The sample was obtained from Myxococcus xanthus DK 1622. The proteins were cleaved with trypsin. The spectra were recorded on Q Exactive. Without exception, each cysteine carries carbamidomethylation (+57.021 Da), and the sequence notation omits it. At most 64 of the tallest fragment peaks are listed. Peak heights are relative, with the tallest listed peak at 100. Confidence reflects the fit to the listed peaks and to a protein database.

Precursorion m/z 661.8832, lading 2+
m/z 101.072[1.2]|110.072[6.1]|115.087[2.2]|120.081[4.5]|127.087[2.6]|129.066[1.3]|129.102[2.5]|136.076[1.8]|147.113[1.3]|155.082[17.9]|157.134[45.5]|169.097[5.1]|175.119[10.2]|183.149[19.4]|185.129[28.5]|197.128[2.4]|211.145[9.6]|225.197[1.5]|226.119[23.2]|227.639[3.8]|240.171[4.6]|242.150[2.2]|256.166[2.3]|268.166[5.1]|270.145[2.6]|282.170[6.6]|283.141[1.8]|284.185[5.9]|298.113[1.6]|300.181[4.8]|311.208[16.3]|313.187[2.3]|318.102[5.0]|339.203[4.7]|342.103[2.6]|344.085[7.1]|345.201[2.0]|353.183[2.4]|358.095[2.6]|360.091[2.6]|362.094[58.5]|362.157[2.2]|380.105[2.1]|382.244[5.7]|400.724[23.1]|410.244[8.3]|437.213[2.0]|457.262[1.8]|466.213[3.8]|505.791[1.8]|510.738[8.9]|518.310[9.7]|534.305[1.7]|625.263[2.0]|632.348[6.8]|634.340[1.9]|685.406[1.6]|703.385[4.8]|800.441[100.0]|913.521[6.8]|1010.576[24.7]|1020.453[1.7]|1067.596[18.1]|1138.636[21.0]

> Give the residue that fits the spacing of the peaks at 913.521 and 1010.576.
The gap equals 97.055 and corresponds to proline (P), which has a residue mass of 97.053.

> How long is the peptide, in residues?
The peptide has 13 residues.

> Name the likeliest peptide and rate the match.
- AIAGPLPANPFVR, probability 99%

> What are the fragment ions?
101.072 -> internal-AG-CO, 120.081 -> imm(F), 127.087 -> internal-GP-CO, 129.066 -> internal-AG, 155.082 -> internal-GP, 157.134 -> a2, 169.097 -> internal-PA, 175.119 -> y1, 183.149 -> internal-PL-CO, 185.129 -> b2, 211.145 -> internal-PL, 226.119 -> internal-AGP, 242.150 -> internal-IAG, 256.166 -> b3, 268.166 -> internal-GPL, 283.141 -> internal-PAN, 313.187 -> b4, 339.203 -> internal-IAGP, 382.244 -> a5, 400.724 -> y7++, 410.244 -> b5, 457.262 -> y8++, 505.791 -> y9++, 518.310 -> y4, 534.305 -> y10++, 632.348 -> y5, 703.385 -> y6, 800.441 -> y7, 913.521 -> y8, 1010.576 -> y9, 1067.596 -> y10, 1138.636 -> y11

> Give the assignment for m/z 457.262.
The ion y8++ accounts for m/z 457.262: the last 8 residues (LPANPFVR), charge 2+.

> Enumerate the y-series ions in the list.
y1, y4, y5, y6, y7, y8, y9, y10 and y11.

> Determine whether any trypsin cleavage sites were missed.
Missed sites: 0.